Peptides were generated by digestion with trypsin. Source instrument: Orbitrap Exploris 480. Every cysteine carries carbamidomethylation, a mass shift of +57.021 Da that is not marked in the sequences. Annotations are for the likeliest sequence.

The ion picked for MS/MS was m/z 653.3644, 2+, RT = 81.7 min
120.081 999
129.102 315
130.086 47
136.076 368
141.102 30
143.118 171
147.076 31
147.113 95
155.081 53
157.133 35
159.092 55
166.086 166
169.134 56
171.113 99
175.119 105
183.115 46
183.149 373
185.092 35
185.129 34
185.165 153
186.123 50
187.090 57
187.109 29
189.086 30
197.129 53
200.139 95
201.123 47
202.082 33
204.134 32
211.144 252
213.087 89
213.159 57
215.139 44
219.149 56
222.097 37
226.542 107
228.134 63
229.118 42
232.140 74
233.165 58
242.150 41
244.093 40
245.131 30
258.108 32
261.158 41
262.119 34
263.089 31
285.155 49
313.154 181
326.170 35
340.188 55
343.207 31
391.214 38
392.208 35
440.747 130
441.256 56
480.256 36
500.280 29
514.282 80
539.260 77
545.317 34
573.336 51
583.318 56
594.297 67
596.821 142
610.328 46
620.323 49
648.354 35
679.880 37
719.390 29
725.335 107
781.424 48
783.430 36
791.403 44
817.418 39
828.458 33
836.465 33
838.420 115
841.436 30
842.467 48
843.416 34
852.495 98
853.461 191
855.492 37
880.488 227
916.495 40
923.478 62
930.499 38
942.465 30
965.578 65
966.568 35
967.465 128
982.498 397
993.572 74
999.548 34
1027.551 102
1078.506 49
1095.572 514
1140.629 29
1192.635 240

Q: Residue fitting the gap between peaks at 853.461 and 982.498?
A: The observed gap, 129.037, agrees with the residue mass of glutamate (E), 129.043.

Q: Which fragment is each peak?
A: y1 +F = 166.086, y2 +F = 313.154, y5 +PTV = 610.328, y7 +SR = 853.461, y8 +E = 982.498, y10 +PL = 1192.635, y10²⁺ = 596.821, b2 +IP = 211.144, b9 = 993.572, b6-NH3²⁺ = 340.188, a2 = 183.149, a9 = 965.578, int(PLESR) = 583.318, immonium F = 120.081

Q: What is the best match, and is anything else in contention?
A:
1. IPLESRPTVFF, probability 0.99

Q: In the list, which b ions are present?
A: b2 and b9.